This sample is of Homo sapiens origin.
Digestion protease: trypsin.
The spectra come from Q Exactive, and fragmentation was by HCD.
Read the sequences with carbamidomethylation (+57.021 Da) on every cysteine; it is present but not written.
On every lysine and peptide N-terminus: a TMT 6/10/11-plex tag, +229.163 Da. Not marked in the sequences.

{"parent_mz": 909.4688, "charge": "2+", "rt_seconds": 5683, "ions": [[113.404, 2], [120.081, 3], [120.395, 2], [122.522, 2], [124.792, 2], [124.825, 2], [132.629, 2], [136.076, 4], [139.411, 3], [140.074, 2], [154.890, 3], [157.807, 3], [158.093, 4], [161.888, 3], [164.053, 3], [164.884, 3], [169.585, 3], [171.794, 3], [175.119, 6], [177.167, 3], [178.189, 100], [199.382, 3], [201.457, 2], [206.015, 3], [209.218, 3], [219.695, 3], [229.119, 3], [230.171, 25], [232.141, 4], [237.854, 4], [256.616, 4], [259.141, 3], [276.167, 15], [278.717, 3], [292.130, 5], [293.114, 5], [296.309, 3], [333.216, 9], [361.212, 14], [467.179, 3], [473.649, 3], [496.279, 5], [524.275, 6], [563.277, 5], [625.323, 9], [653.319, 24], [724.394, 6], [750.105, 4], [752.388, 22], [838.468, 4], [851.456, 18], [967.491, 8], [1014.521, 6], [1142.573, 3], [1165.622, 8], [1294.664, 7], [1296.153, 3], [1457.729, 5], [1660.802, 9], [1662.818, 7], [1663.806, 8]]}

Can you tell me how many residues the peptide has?
13 residues in total.

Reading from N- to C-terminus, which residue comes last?
Arginine, written R.

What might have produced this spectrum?
MYEVVYQIGTETR, probability 99%

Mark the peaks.
230.171 whole tag
653.319 b3
752.388 b4
851.456 b5
276.167 y2
361.212 b1
333.216 a1
625.323 a3
967.491 y8
1165.622 y10
1294.664 y11
524.275 b2
724.394 a4
1014.521 b6
175.119 y1
292.130 internal YQ
293.114 internal YE
1457.729 y12
563.277 y5
496.279 a2
136.076 imm. Y
158.093 y1-NH3
1142.573 b7
259.141 y2-NH3
229.119 internal EV

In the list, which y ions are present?
y1, y2, y5, y8, y10, y11 and y12.

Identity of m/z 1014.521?
m/z 1014.521 is b6: the first 6 residues (MYEVVY), charge 1+.